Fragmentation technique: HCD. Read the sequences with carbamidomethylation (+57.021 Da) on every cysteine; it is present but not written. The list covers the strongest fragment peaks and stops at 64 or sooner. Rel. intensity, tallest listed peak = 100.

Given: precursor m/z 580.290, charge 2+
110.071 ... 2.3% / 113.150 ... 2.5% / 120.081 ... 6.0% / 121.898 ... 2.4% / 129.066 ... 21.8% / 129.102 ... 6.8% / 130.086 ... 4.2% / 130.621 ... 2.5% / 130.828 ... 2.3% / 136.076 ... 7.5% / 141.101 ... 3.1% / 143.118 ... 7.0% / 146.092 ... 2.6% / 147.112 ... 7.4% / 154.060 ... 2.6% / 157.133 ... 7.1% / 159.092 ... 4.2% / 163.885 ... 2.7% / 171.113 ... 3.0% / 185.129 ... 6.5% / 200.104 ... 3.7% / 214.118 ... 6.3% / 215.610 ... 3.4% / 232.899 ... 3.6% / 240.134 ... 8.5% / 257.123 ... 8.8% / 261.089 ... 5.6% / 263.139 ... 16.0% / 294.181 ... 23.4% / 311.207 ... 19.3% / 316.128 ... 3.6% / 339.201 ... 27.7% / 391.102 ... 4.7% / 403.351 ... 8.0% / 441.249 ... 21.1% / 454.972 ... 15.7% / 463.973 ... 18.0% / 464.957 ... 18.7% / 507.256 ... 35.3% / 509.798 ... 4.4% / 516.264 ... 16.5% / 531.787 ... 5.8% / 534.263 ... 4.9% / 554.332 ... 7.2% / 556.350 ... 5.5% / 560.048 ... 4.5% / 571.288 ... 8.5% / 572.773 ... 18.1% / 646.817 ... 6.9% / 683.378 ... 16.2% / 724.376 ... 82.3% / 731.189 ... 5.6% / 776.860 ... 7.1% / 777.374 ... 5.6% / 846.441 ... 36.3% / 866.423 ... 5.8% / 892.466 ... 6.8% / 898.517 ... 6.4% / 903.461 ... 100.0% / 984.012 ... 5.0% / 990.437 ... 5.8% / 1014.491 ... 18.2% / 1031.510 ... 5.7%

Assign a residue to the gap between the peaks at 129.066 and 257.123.
The peaks are 128.057 apart, matching glutamine (Q) with residue mass 128.059.

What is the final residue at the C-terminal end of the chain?
Lysine, K.

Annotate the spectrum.
147.112,y1 +K
294.181,y2 +F
441.249,y3 +F
554.332,y4 +L
683.378,y5 +E
846.441,y6 +Y
903.461,y7 +G
1031.510,y8 +Q
516.264,y8++
129.066,b2 +GA
257.123,b3 +Q
129.102,y1-H2O
130.086,y1-NH3
1014.491,y8-NH3
507.256,y8-H2O++
571.288,precursor-H2O++
200.104,internal-AQ
120.081,imm F
136.076,imm Y

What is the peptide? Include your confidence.
GAQGYELFFK
Match probability: 99%

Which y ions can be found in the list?
y1, y2, y3, y4, y5, y6, y7 and y8.

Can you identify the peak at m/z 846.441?
m/z 846.441 is assigned as y6, that is, the last 6 residues (YELFFK), charge 1+.

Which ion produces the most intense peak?
m/z: 903.461 | Ion: y7 | Description: the last 7 residues (GYELFFK), charge 1+